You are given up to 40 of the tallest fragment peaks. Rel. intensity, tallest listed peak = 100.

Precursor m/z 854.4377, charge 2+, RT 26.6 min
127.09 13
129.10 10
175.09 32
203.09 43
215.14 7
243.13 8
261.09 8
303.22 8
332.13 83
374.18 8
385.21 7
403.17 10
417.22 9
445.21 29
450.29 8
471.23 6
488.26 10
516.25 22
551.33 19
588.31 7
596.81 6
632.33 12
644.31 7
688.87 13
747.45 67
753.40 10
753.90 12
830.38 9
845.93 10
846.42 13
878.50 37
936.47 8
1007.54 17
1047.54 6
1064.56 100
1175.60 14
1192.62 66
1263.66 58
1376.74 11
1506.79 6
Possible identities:
  AMELAQGEMPVTFRK [very strong]
Modified residues: none | Molecular formula: C74H122N20O22S2 | Calculated mass: 1706.8484 Da | Matched intensity: 90% | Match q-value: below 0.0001 | Organism: Nitratidesulfovibrio vulgaris | Neutral mass: 1706.861 Da
Ion assignments:
y9: 1064.56
b3: 332.13
y6: 747.45
y10: 1192.62
y11: 1263.66
b2: 203.09
y7: 878.50
a2: 175.09
b4: 445.21
b5: 516.25
y4: 551.33
y8: 1007.54
y10-NH3: 1175.60
y12++: 688.87
y11++: 632.33
y13++ 13C: 753.90
y12: 1376.74
y1-H2O: 129.10
a5: 488.26
y13++: 753.40
b8: 830.38
a4: 417.22
ME internal: 261.09
MEL internal: 374.18
y3: 450.29
EL internal: 243.13
y2: 303.22
EL-CO internal: 215.14
b6: 644.31
y9-NH3: 1047.54
y10++: 596.81

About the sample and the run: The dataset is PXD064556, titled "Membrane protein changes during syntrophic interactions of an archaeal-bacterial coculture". Species listed for the study: Nitratidesulfovibrio vulgaris str. Hildenborough and Methanococcus maripaludis S2. Experimental condition: material: whole cells; medium: CCMA medium, anaerobic, 37 °C; time: stationary phase. Cleavage enzyme: trypsin. The peptide ions were fragmented by HCD; the mass spectrometer was Orbitrap Exploris 480.